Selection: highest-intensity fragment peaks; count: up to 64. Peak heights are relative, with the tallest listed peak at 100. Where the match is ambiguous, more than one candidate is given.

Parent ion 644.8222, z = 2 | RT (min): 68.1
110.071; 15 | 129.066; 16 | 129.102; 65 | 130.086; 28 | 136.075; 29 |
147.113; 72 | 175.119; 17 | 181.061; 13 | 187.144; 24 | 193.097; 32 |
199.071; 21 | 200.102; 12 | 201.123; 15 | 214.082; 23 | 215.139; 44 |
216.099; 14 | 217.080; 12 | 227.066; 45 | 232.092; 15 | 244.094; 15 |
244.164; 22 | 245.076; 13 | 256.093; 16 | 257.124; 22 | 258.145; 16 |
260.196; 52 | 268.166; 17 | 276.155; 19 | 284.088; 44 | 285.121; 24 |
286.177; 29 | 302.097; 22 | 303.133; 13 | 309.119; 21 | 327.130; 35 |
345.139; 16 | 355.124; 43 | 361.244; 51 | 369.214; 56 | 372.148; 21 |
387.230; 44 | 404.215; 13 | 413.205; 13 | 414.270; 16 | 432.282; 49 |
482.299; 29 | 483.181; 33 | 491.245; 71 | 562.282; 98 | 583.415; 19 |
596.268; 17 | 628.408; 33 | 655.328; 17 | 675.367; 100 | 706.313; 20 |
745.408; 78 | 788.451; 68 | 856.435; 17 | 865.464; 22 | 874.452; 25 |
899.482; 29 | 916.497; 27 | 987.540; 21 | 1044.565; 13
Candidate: EDGAQLLASQEK - 0.99
Modified residues: none
Formula: C53H89N15O22
Error: -0.6 ppm
Share of listed intensity explained: 51%
Bonds covered: 9 of 11
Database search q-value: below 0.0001
Protein: Large ribosomal subunit protein mL65 (Mrps30, Q9D0G0)
Stretches of unproven order: E1-D2, A4-Q5
Fragment ions:
  129.07 GA internal
  129.10 y1-H2O
  130.09 y1-NH3
  147.11 y1
  200.10 AQ internal
  216.10 SQ internal
  217.08 a2
  227.07 b2-H2O
  244.09 DGA internal
  245.08 b2
  257.12 GAQ internal
  258.15 y2-H2O
  276.16 y2
  284.09 b3-H2O
  302.10 b3
  327.13 SQE-H2O internal
  345.14 SQE internal
  355.12 b4-H2O
  372.15 DGAQ internal
  404.22 y3
  483.18 b5-H2O
  491.25 y4
  562.28 y5
  596.27 b6-H2O
  675.37 y6
  788.45 y7
  899.48 y8-NH3
  987.54 y9
  1044.57 y10

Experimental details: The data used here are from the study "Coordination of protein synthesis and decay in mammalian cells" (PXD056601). The sample was obtained from Mus musculus. The sample was digested using trypsin. Instrument: Orbitrap Exploris 480 (fragmentation by HCD).